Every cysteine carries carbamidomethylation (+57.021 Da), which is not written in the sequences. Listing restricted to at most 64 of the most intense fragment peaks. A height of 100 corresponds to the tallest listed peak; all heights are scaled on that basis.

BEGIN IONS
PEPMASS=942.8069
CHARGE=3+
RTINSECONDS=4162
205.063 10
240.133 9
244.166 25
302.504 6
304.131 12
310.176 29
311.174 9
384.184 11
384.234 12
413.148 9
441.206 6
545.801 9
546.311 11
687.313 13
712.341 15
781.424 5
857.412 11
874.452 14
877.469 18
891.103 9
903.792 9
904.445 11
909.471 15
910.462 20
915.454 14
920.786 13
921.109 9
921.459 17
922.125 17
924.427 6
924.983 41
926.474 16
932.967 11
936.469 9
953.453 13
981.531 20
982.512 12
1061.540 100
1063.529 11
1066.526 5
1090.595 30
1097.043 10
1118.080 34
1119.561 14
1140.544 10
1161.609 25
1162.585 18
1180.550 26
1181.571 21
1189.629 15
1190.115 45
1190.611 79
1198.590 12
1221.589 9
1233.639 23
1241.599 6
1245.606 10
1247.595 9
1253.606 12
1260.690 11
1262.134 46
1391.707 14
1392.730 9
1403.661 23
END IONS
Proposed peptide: VGM(+15.99)GSGSICITQEVMAVGRPQATAVYK 99%
Mods: oxidation on M3 | Monoisotopic mass: 2825.3874 Da | Error: +4.1 ppm | Share of listed intensity explained: 54% | Bonds covered: 13 of 26 | Organism: Nasonia vitripennis | Measured neutral mass: 2825.399 Da | Residues the ladder does not order: V1-M3, Q12-M15, A16-V17, G18-R19, P20-V25, Y26-K27
Assignments: y19(2+) (1061.540), y22(2+) 13C (1190.611), y24(2+) (1262.134), y22(2+) (1190.115), y17(2+) (924.983), y20(2+) (1118.080), y10 (1090.595), y2 (310.176), y21(2+) (1161.609), y23(2+) (1233.639), y18(2+) (981.531), y8 (877.469), y16(2+) (874.452), b8-H2O (687.313), b3 (304.131), internal AVGR (384.234), y24-NH3(2+) (1253.606), y12 (1260.690), b5-CH4SO (384.184), internal GM(+15.99) (205.063), b3-CH4SO (240.133), y10(2+) (545.801), b6-CH4SO (441.206)

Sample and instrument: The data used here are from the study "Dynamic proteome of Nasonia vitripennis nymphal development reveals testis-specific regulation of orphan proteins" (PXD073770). The sample is from Nasonia vitripennis. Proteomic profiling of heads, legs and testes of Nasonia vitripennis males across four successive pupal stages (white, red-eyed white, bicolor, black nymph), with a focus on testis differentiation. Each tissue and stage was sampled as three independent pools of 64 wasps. Proteins were subjected to digestion with trypsin. These spectra were measured on Q Exactive HF.